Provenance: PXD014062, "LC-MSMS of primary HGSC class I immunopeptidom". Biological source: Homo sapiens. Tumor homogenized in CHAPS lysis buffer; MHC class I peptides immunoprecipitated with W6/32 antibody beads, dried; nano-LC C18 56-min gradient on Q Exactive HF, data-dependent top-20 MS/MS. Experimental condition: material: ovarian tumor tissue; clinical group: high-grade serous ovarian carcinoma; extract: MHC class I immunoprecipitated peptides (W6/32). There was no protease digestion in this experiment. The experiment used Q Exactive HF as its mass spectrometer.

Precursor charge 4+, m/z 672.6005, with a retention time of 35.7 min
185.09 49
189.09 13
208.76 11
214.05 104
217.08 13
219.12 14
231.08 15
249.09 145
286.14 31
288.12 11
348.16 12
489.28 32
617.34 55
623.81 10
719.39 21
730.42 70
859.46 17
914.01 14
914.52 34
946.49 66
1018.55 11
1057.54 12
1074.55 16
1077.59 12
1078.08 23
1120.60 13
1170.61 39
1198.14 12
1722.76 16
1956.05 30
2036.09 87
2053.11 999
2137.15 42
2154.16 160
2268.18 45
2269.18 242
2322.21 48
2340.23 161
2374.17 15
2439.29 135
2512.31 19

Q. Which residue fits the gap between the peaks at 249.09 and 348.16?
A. The step is 99.07; valine (V) has residue mass 99.07 and matches it.

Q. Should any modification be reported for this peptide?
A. Yes. Reportable: oxidation on M2.

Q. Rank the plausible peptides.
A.
1. TM[+15.9949]VADTPENLRLKQQSELQSQVR, 0.99

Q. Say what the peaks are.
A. 185.09 (b2-CH4SO) | 189.09 (int(DT-CO)) | 217.08 (int(DT)) | 231.08 (b2-H2O) | 249.09 (b2) | 286.14 (int(VAD)) | 288.12 (int(ADT)) | 348.16 (b3) | 489.28 (y4) | 617.34 (y5) | 730.42 (y6) | 859.46 (y7) | 914.01 (y15²⁺) | 946.49 (y8) | 1018.55 (y17-NH3²⁺) | 1074.55 (y9) | 1077.59 (y18²⁺) | 1170.61 (y20²⁺) | 1956.05 (y16) | 2036.09 (y17-NH3) | 2053.11 (y17) | 2137.15 (y18-NH3) | 2154.16 (y18) | 2269.18 (y19) | 2322.21 (y20-H2O) | 2340.23 (y20) | 2439.29 (y21)

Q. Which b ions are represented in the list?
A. b2 and b3.

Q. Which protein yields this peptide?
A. LIM and SH3 domain protein 1 (LASP1, Q14847), residues 63 to 85.